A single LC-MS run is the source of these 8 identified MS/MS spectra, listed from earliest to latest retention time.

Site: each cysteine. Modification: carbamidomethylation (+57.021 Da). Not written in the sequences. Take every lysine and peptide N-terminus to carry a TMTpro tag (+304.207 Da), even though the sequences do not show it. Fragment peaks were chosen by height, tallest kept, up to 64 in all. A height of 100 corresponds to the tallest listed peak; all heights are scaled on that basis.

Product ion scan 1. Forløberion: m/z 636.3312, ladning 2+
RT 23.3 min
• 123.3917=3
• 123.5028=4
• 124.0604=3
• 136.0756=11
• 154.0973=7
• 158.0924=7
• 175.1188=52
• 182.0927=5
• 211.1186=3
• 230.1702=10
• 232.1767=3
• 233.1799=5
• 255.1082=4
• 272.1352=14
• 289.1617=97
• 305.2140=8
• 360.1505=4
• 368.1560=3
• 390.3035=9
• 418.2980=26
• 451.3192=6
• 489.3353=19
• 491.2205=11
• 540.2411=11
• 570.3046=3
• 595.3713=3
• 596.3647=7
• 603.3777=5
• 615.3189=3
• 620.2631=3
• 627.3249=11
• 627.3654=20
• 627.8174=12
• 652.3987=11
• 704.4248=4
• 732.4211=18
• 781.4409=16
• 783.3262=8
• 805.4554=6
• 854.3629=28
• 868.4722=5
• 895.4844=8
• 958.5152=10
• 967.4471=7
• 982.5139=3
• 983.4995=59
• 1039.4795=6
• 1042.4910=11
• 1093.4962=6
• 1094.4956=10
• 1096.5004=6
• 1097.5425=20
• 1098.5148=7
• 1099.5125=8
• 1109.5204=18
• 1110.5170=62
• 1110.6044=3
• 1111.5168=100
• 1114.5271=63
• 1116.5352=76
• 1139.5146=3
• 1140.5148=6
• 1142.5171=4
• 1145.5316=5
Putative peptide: LAYESDNR
Certainty: firm
Error: +0.0 ppm
Precursor neutral mass: 1270.648 Da
Residues whose order the peaks leave open: none
Fragment annotation: 136.0756 -> imm Y, 158.0924 -> y1-NH3, 175.1188 -> y1, 272.1352 -> y2-NH3, 289.1617 -> y2, 305.2140 -> intact tag, 390.3035 -> a1, 418.2980 -> b1, 489.3353 -> b2, 491.2205 -> y4, 620.2631 -> y5, 627.3249 -> p-H2O^2, 627.8174 -> p-NH3^2, 652.3987 -> b3, 781.4409 -> b4, 783.3262 -> y6, 854.3629 -> y7, 868.4722 -> b5, 983.4995 -> b6, 1097.5425 -> b7

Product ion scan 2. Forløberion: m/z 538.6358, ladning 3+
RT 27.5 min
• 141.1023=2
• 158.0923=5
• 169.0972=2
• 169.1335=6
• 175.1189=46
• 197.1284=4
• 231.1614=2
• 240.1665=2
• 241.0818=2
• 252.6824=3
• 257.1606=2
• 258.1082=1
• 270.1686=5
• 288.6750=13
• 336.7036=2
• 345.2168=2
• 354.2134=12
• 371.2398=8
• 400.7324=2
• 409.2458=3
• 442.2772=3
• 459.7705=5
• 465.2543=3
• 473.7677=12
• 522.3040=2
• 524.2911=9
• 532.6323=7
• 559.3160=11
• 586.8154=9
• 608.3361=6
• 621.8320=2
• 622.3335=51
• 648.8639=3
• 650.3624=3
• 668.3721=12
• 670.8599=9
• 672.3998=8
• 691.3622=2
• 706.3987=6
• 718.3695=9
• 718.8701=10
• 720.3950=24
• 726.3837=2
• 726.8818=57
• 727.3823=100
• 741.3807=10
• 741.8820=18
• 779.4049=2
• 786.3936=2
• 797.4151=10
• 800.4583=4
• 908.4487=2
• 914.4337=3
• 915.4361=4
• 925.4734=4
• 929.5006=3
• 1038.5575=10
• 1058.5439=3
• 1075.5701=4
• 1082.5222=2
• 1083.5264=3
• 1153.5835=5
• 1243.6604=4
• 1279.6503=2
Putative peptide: RDLQEEPAPVR
Certainty: firm
Error: -0.1 ppm
Precursor neutral mass: 1612.886 Da
Residues whose order the peaks leave open: none
Fragment annotation: 141.1023 -> int PA-CO, 158.0923 -> y1-NH3, 169.0972 -> int PA, 169.1335 -> int PV-CO, 175.1189 -> y1, 197.1284 -> int PV, 231.1614 -> b1^2, 257.1606 -> y2-NH3, 258.1082 -> int QE, 270.1686 -> y5^2, 288.6750 -> b2^2, 336.7036 -> b3-NH3^2, 345.2168 -> b3^2, 354.2134 -> y3-NH3, 371.2398 -> y3, 400.7324 -> b4-NH3^2, 409.2458 -> b4^2, 442.2772 -> y4, 465.2543 -> b5-NH3^2, 473.7677 -> b5^2, 522.3040 -> y5-NH3, 532.6323 -> p-H2O^3, 559.3160 -> b2-NH3, 586.8154 -> b7^2, 622.3335 -> b8^2, 650.3624 -> y6-H2O, 668.3721 -> y6, 670.8599 -> b9^2, 672.3998 -> b3-NH3, 720.3950 -> b10^2, 779.4049 -> y7-H2O, 797.4151 -> y7, 800.4583 -> b4-NH3, 908.4487 -> y8-NH3, 925.4734 -> y8, 929.5006 -> b5-NH3, 1038.5575 -> y9, 1058.5439 -> b6-NH3, 1075.5701 -> b6, 1153.5835 -> y10, 1243.6604 -> b8

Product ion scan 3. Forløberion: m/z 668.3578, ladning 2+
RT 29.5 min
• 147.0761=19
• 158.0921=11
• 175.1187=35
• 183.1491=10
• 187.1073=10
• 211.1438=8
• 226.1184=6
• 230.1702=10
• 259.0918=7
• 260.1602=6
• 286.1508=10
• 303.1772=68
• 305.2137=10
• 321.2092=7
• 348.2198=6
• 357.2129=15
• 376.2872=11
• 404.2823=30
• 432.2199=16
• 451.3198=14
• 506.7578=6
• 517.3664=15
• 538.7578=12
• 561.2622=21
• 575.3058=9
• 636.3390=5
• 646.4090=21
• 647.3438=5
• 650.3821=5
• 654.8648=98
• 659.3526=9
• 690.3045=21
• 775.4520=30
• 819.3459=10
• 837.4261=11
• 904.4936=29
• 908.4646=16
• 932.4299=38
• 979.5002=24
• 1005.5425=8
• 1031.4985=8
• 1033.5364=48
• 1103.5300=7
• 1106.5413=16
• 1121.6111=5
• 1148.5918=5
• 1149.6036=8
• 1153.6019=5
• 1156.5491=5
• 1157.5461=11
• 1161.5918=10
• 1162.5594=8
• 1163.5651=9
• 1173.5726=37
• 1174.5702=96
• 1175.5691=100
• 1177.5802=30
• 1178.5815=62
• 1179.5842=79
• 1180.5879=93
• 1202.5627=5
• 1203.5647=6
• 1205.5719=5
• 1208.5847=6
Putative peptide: VLEEEEQR
Certainty: firm
Error: +0.6 ppm
Precursor neutral mass: 1334.701 Da
Residues whose order the peaks leave open: none
Fragment annotation: 158.0921 -> y1-NH3, 175.1187 -> y1, 286.1508 -> y2-NH3, 303.1772 -> y2, 305.2137 -> intact tag, 376.2872 -> a1, 404.2823 -> b1, 432.2199 -> y3, 517.3664 -> b2, 561.2622 -> y4, 646.4090 -> b3, 659.3526 -> p-H2O^2, 690.3045 -> y5, 775.4520 -> b4, 819.3459 -> y6, 904.4936 -> b5, 932.4299 -> y7, 1005.5425 -> a6, 1033.5364 -> b6, 1161.5918 -> b7

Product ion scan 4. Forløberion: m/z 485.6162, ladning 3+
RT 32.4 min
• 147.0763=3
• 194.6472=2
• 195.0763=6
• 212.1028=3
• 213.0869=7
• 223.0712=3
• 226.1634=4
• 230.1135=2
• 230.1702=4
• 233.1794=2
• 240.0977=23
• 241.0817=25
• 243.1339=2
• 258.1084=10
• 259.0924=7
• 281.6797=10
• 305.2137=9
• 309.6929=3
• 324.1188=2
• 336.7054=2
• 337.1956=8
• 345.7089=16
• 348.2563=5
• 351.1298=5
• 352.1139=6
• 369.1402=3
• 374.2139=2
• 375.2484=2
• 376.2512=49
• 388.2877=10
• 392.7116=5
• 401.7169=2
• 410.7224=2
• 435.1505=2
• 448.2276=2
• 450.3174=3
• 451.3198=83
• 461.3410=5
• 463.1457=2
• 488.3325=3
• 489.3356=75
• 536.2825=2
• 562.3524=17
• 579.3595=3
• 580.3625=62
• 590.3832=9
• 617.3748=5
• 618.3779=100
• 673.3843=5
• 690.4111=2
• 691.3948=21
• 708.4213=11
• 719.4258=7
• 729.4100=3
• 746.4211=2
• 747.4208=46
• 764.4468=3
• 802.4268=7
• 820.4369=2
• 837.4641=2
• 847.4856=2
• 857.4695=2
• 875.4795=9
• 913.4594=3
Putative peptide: ALEEQEK
Certainty: firm
Error: -0.4 ppm
Precursor neutral mass: 1453.827 Da
Residues whose order the peaks leave open: none
Fragment annotation: 226.1634 -> y1^2, 230.1135 -> int EQ-CO, 240.0977 -> int EQ-H2O, 241.0817 -> int EE-H2O, 243.1339 -> int LE, 258.1084 -> int EQ, 259.0924 -> int EE, 281.6797 -> y2-H2O^2, 305.2137 -> intact tag, 345.7089 -> y3-H2O^2, 348.2563 -> a1, 376.2512 -> b1, 410.7224 -> y4-NH3^2, 451.3198 -> y1, 461.3410 -> a2, 489.3356 -> b2, 562.3524 -> y2-H2O, 580.3625 -> y2, 590.3832 -> a3, 618.3779 -> b3, 690.4111 -> y3-H2O, 691.3948 -> y3-NH3, 708.4213 -> y3, 719.4258 -> a4, 729.4100 -> b4-H2O, 747.4208 -> b4, 820.4369 -> y4-NH3, 837.4641 -> y4, 847.4856 -> a5, 857.4695 -> b5-H2O, 875.4795 -> b5

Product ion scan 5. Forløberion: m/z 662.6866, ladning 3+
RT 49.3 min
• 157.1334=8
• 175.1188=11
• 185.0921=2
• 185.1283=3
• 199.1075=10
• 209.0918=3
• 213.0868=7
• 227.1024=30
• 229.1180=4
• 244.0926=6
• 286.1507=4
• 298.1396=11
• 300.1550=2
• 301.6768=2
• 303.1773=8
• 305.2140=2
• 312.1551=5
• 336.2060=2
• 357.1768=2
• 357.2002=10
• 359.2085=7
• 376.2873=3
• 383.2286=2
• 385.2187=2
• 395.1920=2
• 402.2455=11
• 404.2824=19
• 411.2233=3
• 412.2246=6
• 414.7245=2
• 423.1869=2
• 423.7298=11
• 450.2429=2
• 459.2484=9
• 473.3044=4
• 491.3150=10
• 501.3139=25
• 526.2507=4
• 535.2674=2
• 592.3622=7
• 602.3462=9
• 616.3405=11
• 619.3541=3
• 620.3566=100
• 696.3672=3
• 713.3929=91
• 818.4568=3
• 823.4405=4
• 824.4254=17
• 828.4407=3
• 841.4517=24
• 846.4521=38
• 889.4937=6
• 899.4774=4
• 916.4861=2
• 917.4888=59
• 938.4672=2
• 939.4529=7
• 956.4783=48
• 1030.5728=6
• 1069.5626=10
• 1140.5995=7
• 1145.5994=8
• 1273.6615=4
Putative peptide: VSEPEAIDQPDVVQR
Certainty: firm
Error: -0.5 ppm
Precursor neutral mass: 1985.038 Da
Residues whose order the peaks leave open: P4-E5
Fragment annotation: 157.1334 -> int AI-CO, 175.1188 -> y1, 185.0921 -> int PD-CO, 185.1283 -> int AI, 199.1075 -> int EP-CO, 209.0918 -> int EP-H2O, 213.0868 -> int PD, 227.1024 -> int EP, 229.1180 -> int ID, 244.0926 -> int DQ, 286.1507 -> y2-NH3, 298.1396 -> int PEA, 300.1550 -> int AID, 303.1773 -> y2, 305.2140 -> intact tag, 312.1551 -> int PDV, 357.1768 -> int IDQ, 357.2002 -> y6^2, 376.2873 -> a1, 385.2187 -> y3-NH3, 402.2455 -> y3, 404.2824 -> b1, 411.2233 -> int PEAI, 412.2246 -> y7-H2O^2, 473.3044 -> b2-H2O, 491.3150 -> b2, 501.3139 -> y4, 526.2507 -> int PEAID, 592.3622 -> a3, 602.3462 -> b3-H2O, 616.3405 -> y5, 620.3566 -> b3, 696.3672 -> y6-NH3, 713.3929 -> y6, 818.4568 -> a5, 823.4405 -> y7-H2O, 824.4254 -> y7-NH3, 828.4407 -> b5-H2O, 841.4517 -> y7, 846.4521 -> b5, 889.4937 -> a6, 899.4774 -> b6-H2O, 917.4888 -> b6, 938.4672 -> y8-H2O, 939.4529 -> y8-NH3, 956.4783 -> y8, 1030.5728 -> b7, 1069.5626 -> y9, 1140.5995 -> y10, 1145.5994 -> b8, 1273.6615 -> b9

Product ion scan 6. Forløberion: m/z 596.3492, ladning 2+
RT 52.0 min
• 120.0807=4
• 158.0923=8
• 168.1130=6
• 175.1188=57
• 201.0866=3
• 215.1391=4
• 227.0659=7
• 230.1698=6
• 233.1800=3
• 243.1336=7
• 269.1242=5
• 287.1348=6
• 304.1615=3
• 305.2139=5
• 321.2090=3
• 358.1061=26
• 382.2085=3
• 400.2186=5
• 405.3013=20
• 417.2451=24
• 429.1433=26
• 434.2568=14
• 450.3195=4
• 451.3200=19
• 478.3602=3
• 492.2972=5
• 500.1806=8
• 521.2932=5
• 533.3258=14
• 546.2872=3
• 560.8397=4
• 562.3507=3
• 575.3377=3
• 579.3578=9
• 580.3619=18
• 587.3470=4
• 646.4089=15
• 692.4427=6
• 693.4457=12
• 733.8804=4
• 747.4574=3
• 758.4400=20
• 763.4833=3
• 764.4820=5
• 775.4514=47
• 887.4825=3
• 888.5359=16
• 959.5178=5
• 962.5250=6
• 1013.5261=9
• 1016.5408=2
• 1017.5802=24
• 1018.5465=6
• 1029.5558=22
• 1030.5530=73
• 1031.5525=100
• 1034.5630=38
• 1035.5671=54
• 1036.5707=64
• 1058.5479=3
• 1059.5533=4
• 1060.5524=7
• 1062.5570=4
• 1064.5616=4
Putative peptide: EVLELER
Certainty: firm
Error: +0.6 ppm
Precursor neutral mass: 1190.684 Da
Residues whose order the peaks leave open: none
Fragment annotation: 158.0923 -> y1-NH3, 175.1188 -> y1, 287.1348 -> y2-NH3, 304.1615 -> y2, 305.2139 -> intact tag, 400.2186 -> y3-NH3, 417.2451 -> y3, 434.2568 -> b1, 533.3258 -> b2, 546.2872 -> y4, 587.3470 -> p-H2O^2, 646.4089 -> b3, 747.4574 -> a4, 758.4400 -> y6, 775.4514 -> b4, 888.5359 -> b5, 1017.5802 -> b6

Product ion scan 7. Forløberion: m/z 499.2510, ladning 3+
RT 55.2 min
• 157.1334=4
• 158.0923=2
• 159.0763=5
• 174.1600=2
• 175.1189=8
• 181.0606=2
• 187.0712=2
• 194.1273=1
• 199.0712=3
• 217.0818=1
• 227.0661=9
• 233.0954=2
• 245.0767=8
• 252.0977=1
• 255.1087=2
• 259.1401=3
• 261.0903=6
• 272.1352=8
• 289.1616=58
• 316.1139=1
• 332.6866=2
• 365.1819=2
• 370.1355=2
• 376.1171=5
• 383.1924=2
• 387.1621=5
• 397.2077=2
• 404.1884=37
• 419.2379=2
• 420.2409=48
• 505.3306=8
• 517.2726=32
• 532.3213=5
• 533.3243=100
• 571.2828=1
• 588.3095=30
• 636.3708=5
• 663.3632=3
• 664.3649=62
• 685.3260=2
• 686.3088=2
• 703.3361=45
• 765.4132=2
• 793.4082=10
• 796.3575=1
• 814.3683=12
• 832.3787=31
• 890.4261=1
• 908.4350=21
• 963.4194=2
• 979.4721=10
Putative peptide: DIMEDAIDNR
Certainty: firm
Error: +0.2 ppm
Precursor neutral mass: 1494.731 Da
Residues whose order the peaks leave open: none
Fragment annotation: 158.0923 -> y1-NH3, 159.0763 -> int DA-CO, 175.1189 -> y1, 187.0712 -> int DA, 217.0818 -> int ED-CO, 227.0661 -> int ED-H2O, 233.0954 -> int ME-CO, 245.0767 -> int ED, 259.1401 -> y4^2, 261.0903 -> int ME, 272.1352 -> y2-NH3, 289.1616 -> y2, 316.1139 -> int EDA, 376.1171 -> int MED, 387.1621 -> y3-NH3, 404.1884 -> y3, 420.2409 -> b1, 505.3306 -> a2, 517.2726 -> y4, 533.3243 -> b2, 571.2828 -> y5-NH3, 588.3095 -> y5, 636.3708 -> a3, 664.3649 -> b3, 685.3260 -> y6-H2O, 686.3088 -> y6-NH3, 703.3361 -> y6, 765.4132 -> a4, 793.4082 -> b4, 814.3683 -> y7-H2O, 832.3787 -> y7, 890.4261 -> b5-H2O, 908.4350 -> b5, 963.4194 -> y8, 979.4721 -> b6

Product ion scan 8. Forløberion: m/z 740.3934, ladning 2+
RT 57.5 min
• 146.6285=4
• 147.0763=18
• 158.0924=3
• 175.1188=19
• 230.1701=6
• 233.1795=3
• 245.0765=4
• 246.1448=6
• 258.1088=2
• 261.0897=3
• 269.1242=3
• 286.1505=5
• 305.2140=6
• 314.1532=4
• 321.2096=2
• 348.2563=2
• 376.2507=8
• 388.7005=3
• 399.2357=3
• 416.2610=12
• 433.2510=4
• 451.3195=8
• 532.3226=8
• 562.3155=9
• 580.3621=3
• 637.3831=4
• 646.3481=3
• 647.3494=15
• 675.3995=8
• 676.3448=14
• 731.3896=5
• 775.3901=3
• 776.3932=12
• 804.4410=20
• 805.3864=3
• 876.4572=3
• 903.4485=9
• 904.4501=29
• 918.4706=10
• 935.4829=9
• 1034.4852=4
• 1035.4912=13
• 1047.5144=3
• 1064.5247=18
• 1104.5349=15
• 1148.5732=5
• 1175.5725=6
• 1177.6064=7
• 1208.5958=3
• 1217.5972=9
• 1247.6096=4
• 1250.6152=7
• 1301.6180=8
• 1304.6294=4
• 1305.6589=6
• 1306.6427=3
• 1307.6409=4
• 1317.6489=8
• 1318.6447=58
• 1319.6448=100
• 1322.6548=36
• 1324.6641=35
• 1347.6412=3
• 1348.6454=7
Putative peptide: AGEIEMELQR
Certainty: firm
Error: -0.1 ppm
Precursor neutral mass: 1478.772 Da
Residues whose order the peaks leave open: none
Fragment annotation: 158.0924 -> y1-NH3, 175.1188 -> y1, 286.1505 -> y2-NH3, 305.2140 -> intact tag, 348.2563 -> a1, 376.2507 -> b1, 399.2357 -> y3-NH3, 416.2610 -> y3, 562.3155 -> b3, 675.3995 -> b4, 676.3448 -> y5, 731.3896 -> p-H2O^2, 804.4410 -> b5, 805.3864 -> y6, 918.4706 -> y7, 935.4829 -> b6, 1047.5144 -> y8, 1064.5247 -> b7, 1104.5349 -> y9, 1177.6064 -> b8, 1305.6589 -> b9

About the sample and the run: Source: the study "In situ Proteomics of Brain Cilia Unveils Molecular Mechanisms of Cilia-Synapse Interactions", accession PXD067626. The specimen is from Mus musculus. Experimental condition: extract: streptavidin-enriched biotinylated proteins; fraction: fraction 1. The enzyme used for digestion was trypsin. Precursor fragmentation: HCD.